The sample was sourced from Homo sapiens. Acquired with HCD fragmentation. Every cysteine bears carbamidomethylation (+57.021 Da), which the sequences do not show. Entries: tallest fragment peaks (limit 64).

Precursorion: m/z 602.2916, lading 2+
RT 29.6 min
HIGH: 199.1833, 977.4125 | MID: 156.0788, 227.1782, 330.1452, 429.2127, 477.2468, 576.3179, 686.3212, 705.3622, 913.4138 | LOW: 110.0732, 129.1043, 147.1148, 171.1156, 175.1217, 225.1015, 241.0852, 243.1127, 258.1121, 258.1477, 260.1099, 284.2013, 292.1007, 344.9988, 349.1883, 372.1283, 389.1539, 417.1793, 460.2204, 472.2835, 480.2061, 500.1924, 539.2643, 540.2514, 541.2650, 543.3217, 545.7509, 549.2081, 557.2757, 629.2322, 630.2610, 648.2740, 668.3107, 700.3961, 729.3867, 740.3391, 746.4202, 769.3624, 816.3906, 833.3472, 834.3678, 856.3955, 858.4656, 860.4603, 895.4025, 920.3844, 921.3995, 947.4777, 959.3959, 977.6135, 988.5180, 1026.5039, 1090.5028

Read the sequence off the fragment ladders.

The neutral mass calculated from the precursor m/z 602.2916 and charge 2+ is 1202.569 Da.

The y-ion series, read from the C-terminus, with a start of 19.018 (water plus a proton):
y1 156.0788: +137.0610 = H
y2 243.1127: +87.0339 = S
y3 330.1452: +87.0325 = S
y4 429.2127: +99.0675 = V
y5 557.2757: +128.0630 = Q
y6 686.3212: +129.0455 = E
y7 833.3472: +147.0260 = M(+15.99)
y8 920.3844: +87.0372 = S
y9 977.4125: +57.0281 = G
y10 1090.5028: +113.0903 = L/I
From: last y ion; to: whole peptide (MH+); difference: 113.07 = L/I

b ladder as read from the N-terminus, with a proton (1.007) as the base:
b2 227.1782: +226.1709 = a mass that would fit L/I + L/I
b3 284.2013: +57.0231 = G

The peptide matched here is LLGSM[Oxidation]EQVSSH; its mass is calculated as 1202.560 Da. The masses do not tell L from I, so that choice is not read from the ladders.

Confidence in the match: 0.99
Fragment matches: imm. H 110.0732 | y1 156.0788 | internal LG 171.1156 | a2 199.1833 | y2-H2O 225.1015 | b2 227.1782 | y2 243.1127 | internal EQ 258.1121 | internal LGS 258.1477 | b3 284.2013 | internal GSM[Oxidation] 292.1007 | y3 330.1452 | y7++ 417.1793 | y4 429.2127 | y9-H2O++ 480.2061 | y5-H2O 539.2643 | y5-NH3 540.2514 | y10++ 545.7509 | y5 557.2757 | y6-H2O 668.3107 | y6 686.3212 | y7-CH4SO 769.3624 | y7 833.3472 | y8-CH4SO 856.3955 | y9-CH4SO 913.4138 | y8 920.3844 | y9-H2O 959.3959 | y9 977.4125 | y10-CH4SO 1026.5039 | y10 1090.5028